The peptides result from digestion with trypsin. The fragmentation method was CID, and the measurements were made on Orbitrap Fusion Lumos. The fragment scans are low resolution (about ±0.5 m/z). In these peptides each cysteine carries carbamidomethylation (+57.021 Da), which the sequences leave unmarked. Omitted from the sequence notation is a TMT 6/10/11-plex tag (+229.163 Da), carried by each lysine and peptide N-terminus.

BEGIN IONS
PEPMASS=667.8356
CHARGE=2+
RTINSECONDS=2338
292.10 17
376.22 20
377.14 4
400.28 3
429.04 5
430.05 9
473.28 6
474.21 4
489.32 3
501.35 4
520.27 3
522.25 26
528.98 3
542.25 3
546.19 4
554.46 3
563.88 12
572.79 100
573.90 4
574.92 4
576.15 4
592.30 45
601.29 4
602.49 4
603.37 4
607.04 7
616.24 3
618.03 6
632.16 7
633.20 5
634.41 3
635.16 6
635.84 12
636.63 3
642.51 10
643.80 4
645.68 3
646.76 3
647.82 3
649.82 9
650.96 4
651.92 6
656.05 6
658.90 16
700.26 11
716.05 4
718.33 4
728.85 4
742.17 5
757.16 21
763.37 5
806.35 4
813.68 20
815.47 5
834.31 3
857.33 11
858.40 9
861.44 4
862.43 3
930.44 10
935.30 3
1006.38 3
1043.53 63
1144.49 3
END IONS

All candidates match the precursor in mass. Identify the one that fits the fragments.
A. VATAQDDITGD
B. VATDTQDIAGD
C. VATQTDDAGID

A
Per candidate, the matched b and y ions number 15 for A, 8 for B and 5 for C.

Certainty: near certain
Marked peaks: y3 = 292.10; b2 = 400.28; a3 = 473.28; b3 = 501.35; y5 = 520.27; b4-H2O = 554.46; y6 = 635.16; precursor-H2O++ = 658.90; b5 = 700.26; y7 = 763.37; b6 = 815.47; y8 = 834.31; b7 = 930.44; y9 = 935.30; y10 = 1006.38; b8 = 1043.53; b9 = 1144.49